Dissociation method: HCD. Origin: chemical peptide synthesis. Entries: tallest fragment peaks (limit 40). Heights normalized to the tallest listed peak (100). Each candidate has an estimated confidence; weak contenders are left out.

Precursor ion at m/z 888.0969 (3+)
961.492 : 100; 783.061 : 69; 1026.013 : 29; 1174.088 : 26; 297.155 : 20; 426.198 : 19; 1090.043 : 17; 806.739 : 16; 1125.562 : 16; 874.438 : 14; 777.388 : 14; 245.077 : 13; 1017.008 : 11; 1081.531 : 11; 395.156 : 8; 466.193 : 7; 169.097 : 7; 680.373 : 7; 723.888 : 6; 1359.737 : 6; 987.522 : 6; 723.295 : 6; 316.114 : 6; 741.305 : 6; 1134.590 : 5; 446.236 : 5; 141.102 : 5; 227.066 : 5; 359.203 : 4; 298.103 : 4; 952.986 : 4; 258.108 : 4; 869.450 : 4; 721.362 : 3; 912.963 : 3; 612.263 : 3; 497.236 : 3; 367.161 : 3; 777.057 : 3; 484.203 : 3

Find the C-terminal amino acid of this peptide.
Arginine, R.

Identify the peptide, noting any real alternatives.
EDAPAQEPSYQSPKFLGGSQVSPSR (confidence 0.99)

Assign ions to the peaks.
m/z 141.102: internal AP-CO
m/z 169.097: internal AP
m/z 227.066: b2-H2O
m/z 245.077: b2
m/z 258.108: internal QE
m/z 297.155: internal PAQ
m/z 298.103: b3-H2O
m/z 316.114: b3
m/z 359.203: y3
m/z 395.156: b4-H2O
m/z 426.198: internal PAQE
m/z 446.236: y4
m/z 466.193: b5-H2O
m/z 484.203: b5
m/z 612.263: b6
m/z 680.373: y13(2+)
m/z 723.295: b7-H2O
m/z 723.888: y14(2+)
m/z 741.305: b7
m/z 783.061: y22(3+)
m/z 806.739: y23(3+)
m/z 869.450: y16(2+)
m/z 874.438: y9
m/z 912.963: y17(2+)
m/z 952.986: y18-NH3(2+)
m/z 961.492: y18(2+)
m/z 987.522: y10
m/z 1017.008: y19-H2O(2+)
m/z 1026.013: y19(2+)
m/z 1081.531: y20-NH3(2+)
m/z 1090.043: y20(2+)
m/z 1125.562: y21(2+)
m/z 1134.590: y11
m/z 1174.088: y22(2+)
m/z 1359.737: y13